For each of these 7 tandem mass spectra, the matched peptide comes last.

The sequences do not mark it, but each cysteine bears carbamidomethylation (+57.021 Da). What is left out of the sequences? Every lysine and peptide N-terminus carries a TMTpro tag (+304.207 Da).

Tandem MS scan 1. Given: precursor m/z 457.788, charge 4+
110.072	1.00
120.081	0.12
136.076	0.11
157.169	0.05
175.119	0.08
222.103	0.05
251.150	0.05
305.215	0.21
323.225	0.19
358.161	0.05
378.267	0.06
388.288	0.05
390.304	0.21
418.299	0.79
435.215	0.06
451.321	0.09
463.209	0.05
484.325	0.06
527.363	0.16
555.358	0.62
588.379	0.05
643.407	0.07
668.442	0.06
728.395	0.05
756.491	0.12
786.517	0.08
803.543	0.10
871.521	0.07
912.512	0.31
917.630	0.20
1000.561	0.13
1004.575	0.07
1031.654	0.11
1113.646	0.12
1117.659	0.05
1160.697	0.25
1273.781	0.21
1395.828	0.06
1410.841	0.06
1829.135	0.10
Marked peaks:
  451.321 y1 +K
  803.543 y4 +PVR
  1031.654 y6 +DI
  1160.697 y7 +E
  1273.781 y8 +L
  1410.841 y9 +H
  418.299 b1 +I
  555.358 b2 +H
  668.442 b3 +L
  912.512 b5 +ED
  786.517 y4-NH3
  390.304 a1
  527.363 a2
  251.150 int HL
  358.161 int LED
  110.072 immonium H
  305.215 cleaved tag
Suggested sequence: IHLEDIPVRK (prob. 99%)

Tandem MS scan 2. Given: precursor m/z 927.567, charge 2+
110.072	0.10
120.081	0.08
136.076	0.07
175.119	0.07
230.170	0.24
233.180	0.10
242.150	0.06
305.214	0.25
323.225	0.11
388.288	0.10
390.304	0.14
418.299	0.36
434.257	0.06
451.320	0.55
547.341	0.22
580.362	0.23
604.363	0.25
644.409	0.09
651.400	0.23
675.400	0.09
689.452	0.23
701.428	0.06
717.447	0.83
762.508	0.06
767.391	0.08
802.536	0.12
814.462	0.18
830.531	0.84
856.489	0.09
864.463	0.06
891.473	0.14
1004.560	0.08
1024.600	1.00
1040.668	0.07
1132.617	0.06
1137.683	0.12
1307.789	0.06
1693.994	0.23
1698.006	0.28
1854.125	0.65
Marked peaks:
  451.320 y1 +K
  580.362 y2 +E
  651.400 y3 +A
  814.462 y4 +Y
  1024.600 y6 +PL
  1137.683 y7 +I
  1307.789 y9 +GL
  418.299 b1 +L
  547.341 b2 +E
  604.363 b3 +G
  717.447 b4 +L
  830.531 b5 +I
  1040.668 b7 +PL
  390.304 a1
  689.452 a4
  802.536 a5
  1854.125 p
  136.076 immonium Y
  305.214 cleaved tag
Suggested sequence: LEGLIPLYAEK (prob. 99%)

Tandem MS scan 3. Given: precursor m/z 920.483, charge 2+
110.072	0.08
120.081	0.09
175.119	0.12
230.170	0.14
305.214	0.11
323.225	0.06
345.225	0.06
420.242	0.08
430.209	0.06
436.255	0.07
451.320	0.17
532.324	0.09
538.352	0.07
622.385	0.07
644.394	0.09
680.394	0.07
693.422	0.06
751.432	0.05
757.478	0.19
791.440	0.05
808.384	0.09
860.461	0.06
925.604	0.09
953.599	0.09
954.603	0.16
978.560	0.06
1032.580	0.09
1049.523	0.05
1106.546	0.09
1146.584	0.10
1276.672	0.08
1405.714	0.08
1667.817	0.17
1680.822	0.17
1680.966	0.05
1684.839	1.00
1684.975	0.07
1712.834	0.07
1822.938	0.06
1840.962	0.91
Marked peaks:
  175.119 y1 +R
  345.225 y3 +VA
  791.440 y7
  1032.580 y9 +LQ
  436.255 b1 +M
  808.384 b4 +ENE
  1049.523 b6 +LQ
  1106.546 b7 +G
  120.081 immonium F
  305.214 cleaved tag
Suggested sequence: MENELQGFLEVAR (prob. 90%)

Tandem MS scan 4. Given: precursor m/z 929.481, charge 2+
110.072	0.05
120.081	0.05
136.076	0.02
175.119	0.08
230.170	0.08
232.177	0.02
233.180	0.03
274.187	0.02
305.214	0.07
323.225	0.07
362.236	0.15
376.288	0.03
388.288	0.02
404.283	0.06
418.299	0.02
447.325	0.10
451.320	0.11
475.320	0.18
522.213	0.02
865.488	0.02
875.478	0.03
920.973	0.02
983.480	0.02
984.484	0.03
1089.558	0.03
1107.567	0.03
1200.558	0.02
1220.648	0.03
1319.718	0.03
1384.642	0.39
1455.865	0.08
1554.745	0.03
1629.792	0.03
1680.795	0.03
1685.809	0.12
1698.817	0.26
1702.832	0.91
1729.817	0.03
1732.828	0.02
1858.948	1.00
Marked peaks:
  175.119 y1 +R
  983.480 y8
  362.236 b1 +G
  475.320 b2 +L
  875.478 b6
  1107.567 b8 +MT
  1220.648 b9 +L
  1319.718 b10 +V
  522.213 y4-NH3
  1089.558 b8-H2O
  447.325 a2
  920.973 p-NH3^2+
  120.081 immonium F
  305.214 cleaved tag
Suggested sequence: GLPSSEMTLVFGCR (prob. 99%)

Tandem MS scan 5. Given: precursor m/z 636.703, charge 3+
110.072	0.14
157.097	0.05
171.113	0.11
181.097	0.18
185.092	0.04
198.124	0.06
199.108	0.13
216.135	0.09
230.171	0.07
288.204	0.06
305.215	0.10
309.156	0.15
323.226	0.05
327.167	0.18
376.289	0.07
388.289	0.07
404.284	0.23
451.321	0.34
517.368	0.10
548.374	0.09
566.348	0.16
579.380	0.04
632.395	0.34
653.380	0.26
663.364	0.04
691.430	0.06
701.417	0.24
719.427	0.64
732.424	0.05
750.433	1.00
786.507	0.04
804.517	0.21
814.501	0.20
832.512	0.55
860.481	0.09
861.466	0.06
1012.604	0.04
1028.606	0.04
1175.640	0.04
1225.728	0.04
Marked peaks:
  451.321 y1 +K
  566.348 y2 +D
  653.380 y3 +S
  750.433 y4 +P
  404.284 b1 +V
  517.368 b2 +L
  632.395 b3 +D
  719.427 b4 +S
  832.512 b5 +L
  732.424 y4-H2O
  860.481 y5-H2O
  861.466 y5-NH3
  701.417 b4-H2O
  814.501 b5-H2O
  1012.604 b7-H2O
  376.289 a1
  691.430 a4
  804.517 a5
  157.097 int PS-CO
  171.113 int PT-CO
  181.097 int PT-H2O
  185.092 int PS
  199.108 int PT
  309.156 int PTQ-H2O
  327.167 int PTQ
  305.215 cleaved tag
Suggested sequence: VLDSLPTQPSDK (prob. 99%)

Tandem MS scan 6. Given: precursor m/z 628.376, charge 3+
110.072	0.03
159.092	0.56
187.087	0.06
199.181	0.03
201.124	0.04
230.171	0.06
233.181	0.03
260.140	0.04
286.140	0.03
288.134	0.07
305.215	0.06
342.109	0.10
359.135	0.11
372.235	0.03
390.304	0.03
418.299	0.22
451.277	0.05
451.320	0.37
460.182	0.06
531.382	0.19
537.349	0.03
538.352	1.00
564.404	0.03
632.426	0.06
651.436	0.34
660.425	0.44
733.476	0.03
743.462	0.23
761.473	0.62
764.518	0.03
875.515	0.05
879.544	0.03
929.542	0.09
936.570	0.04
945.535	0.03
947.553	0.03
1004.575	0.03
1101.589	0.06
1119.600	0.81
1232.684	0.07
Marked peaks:
  451.320 y1 +K
  538.352 y2 +S
  651.436 y3 +L
  764.518 y4 +L
  879.544 y5 +D
  936.570 y6 +G
  418.299 b1 +I
  531.382 b2 +L
  660.425 b3 +E
  761.473 b4 +T
  947.553 b5 +W
  1004.575 b6 +G
  1119.600 b7 +D
  1232.684 b8 +L
  743.462 b4-H2O
  929.542 b5-H2O
  1101.589 b7-H2O
  390.304 a1
  632.426 a3
  733.476 a4
  201.124 int LS
  260.140 int TW-CO
  286.140 int GDL
  288.134 int TW
  359.135 int WGD
  460.182 int TWGD
  159.092 immonium W
  305.215 cleaved tag
Suggested sequence: ILETWGDLLSK (prob. 99%)

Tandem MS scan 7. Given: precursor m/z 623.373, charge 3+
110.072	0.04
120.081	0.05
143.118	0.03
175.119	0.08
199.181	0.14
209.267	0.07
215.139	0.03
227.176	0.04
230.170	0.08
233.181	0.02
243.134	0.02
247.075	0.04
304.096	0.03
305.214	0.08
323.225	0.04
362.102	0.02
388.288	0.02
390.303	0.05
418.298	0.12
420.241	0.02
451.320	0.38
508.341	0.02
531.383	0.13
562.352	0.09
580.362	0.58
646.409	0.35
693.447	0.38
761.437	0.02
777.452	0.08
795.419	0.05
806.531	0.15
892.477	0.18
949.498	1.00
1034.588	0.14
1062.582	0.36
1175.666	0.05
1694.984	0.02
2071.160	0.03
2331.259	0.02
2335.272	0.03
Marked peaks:
  451.320 y1 +K
  580.362 y2 +E
  693.447 y3 +I
  806.531 y4 +I
  418.298 b1 +L
  531.383 b2 +L
  646.409 b3 +D
  777.452 b4 +M
  892.477 b5 +D
  949.498 b6 +G
  1062.582 b7 +I
  1175.666 b8 +I
  562.352 y2-H2O
  390.303 a1
  1034.588 a7
  199.181 int II-CO
  215.139 int IE-CO
  227.176 int II
  243.134 int IE
  247.075 int DM
  304.096 int MDG
  362.102 int DMD
  305.214 cleaved tag
Suggested sequence: LLDMDGIIIEK (prob. 99%)

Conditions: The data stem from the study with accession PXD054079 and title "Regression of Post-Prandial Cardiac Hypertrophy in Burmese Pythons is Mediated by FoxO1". The sample material stems from Python bivittatus. Digestion enzyme: trypsin. The measurements were made on Q Exactive HF-X. Charge deconvolution was applied to those fragments whose charge was readable.